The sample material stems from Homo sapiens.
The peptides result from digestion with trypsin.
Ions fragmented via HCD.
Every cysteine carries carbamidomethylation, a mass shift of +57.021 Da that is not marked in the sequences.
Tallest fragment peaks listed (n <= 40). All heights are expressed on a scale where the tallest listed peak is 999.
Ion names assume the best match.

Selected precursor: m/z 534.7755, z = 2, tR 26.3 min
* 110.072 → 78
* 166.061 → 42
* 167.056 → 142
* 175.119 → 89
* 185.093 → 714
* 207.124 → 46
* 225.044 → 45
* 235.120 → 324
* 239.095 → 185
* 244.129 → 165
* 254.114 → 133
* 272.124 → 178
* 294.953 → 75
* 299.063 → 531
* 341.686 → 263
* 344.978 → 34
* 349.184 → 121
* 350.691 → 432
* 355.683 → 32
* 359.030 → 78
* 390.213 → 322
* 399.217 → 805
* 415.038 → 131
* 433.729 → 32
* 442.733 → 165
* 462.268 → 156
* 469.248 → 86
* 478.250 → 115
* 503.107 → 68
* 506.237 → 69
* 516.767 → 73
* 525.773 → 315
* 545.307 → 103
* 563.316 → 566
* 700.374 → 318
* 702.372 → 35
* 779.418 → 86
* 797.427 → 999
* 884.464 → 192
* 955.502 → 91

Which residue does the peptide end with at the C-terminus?
Arginine (R).

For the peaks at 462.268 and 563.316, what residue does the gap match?
The step is 101.048; threonine (T) has residue mass 101.048 and matches it.

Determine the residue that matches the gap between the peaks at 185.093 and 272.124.
With a residue mass of 87.032, serine (S) matches the gap of 87.031.

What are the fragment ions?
[(175.119, "y1 +R"), (349.184, "y3 +SS"), (462.268, "y4 +L"), (563.316, "y5 +T"), (700.374, "y6 +H"), (350.691, "y6++"), (797.427, "y7 +P"), (399.217, "y7++"), (884.464, "y8 +S"), (442.733, "y8++"), (955.502, "y9 +A"), (478.250, "y9++"), (185.093, "b2 +[Acetyl]-AA"), (272.124, "b3 +S"), (506.237, "b5 +PH"), (545.307, "y5-H2O"), (341.686, "y6-H2O++"), (779.418, "y7-H2O"), (390.213, "y7-H2O++"), (433.729, "y8-H2O++"), (469.248, "y9-H2O++"), (254.114, "b3-H2O"), (244.129, "a3"), (525.773, "prec-H2O++"), (207.124, "internal PH-CO"), (235.120, "internal PH"), (110.072, "imm. H")]

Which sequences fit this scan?
[Acetyl]-AASPHTLSSR (confidence 0.99)